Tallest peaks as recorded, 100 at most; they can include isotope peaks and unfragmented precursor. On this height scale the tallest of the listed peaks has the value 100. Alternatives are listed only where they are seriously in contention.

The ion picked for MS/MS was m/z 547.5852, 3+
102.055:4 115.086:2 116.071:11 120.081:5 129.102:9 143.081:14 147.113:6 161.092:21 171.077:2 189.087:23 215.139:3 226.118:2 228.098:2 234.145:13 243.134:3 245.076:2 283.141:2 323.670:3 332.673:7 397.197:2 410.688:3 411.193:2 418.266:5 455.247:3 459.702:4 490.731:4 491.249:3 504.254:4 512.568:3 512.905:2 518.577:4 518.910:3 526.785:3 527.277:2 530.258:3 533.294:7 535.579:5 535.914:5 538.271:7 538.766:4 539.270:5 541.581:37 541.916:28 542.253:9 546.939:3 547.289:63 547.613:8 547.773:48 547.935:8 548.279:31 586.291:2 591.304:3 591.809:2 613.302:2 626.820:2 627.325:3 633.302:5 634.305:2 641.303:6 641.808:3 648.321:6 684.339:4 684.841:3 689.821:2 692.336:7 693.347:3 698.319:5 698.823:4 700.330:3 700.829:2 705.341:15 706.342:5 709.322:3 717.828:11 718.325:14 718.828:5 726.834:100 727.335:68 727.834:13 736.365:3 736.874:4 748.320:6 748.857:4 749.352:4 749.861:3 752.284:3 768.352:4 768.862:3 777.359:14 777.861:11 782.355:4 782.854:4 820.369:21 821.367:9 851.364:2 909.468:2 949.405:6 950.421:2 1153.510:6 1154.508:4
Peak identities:
m/z 726.834: y14(2+)
m/z 727.335: y14(2+) isotope
m/z 541.581: parent-H2O(3+)
m/z 541.916: parent-H2O(3+) isotope
m/z 189.087: b2
m/z 820.369: y8
m/z 161.092: a2
m/z 705.341: y7
m/z 777.359: y15(2+)
m/z 718.325: y14-NH3(2+)
m/z 727.834: y14(2+) 2nd isotope
m/z 234.145: y2
m/z 717.828: y14-H2O(2+)
m/z 777.861: y15(2+) isotope
m/z 821.367: y8 isotope
m/z 129.102: y1-H2O
m/z 542.253: parent-H2O(3+) 2nd isotope
m/z 533.294: y5
m/z 692.336: b7
m/z 949.405: y9
m/z 641.303: y12(2+)
m/z 1153.510: y11
m/z 648.321: y6
m/z 147.113: y1
m/z 418.266: y4
m/z 698.319: y13(2+)
m/z 706.342: y7 isotope
m/z 718.828: y14-NH3(2+) isotope
m/z 120.081: imm(F)
m/z 698.823: y13(2+) isotope
m/z 1154.508: y11 isotope
m/z 518.577: y15(3+)
m/z 768.352: y15-H2O(2+)
m/z 102.055: imm(E)
m/z 459.702: b9-H2O(2+)
m/z 410.688: y8(2+)
m/z 518.910: y15(3+) isotope
m/z 641.808: y12(2+) isotope
m/z 171.077: b2-H2O
m/z 411.193: y8(2+) isotope
m/z 245.076: internal-ED
m/z 228.098: b3-H2O
Best match: STGNKGFEDGDDAISK (99%)
Calculated mass: 1639.7326 Da
Precursor mass error: +0.7 ppm
Bond coverage: 13 of 15
Neutral mass: 1639.734 Da
Order not shown by the fragments: G6-F7, A13-I14

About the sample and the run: Recorded for this sample: run type: standard. Fragmentation was carried out by HCD. Sample: chemically synthesised peptides.